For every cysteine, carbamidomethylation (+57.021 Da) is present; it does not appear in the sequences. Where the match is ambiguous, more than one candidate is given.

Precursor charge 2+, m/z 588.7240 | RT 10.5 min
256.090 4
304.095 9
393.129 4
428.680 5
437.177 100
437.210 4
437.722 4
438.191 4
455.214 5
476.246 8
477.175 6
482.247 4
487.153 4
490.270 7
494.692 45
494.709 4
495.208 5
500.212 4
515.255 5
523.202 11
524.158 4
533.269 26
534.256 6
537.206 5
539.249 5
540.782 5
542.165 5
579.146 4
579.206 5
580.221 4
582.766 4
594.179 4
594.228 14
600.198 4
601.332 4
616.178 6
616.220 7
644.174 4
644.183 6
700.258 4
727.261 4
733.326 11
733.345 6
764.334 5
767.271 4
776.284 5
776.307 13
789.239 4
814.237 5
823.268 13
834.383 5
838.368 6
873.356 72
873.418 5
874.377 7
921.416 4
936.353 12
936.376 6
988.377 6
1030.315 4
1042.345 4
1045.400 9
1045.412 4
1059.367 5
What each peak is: 304.10: b3, 437.18: y8++, 476.25: y5, 494.69: y9++, 515.26: y6-H2O, 523.20: y10++, 533.27: y6, 542.17: int. PY(+79.97)GSG, 644.18: b5, 776.31: y7, 873.36: y8, 988.38: y9, 1045.40: y10
Interpretation: MGDPY(+79.97)GSGGQK [99%]
Mods: phosphorylation on Y5 | Theoretical neutral mass: 1175.4318 Da | Explained intensity: 54% | From protein: Splicing factor, proline- and glutamine-rich (SFPQ, P23246) | Precursor neutral mass: 1175.433 Da | Residues whose order the peaks leave open: S7-K11

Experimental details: The sample derives from Homo sapiens. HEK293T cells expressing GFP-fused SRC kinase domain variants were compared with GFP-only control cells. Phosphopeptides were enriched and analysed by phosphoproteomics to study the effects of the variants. The sample: strain: HEK293T; material: cell lysate; extract: TiO2 phosphopeptide enrichment. Proteolytic enzyme: trypsin.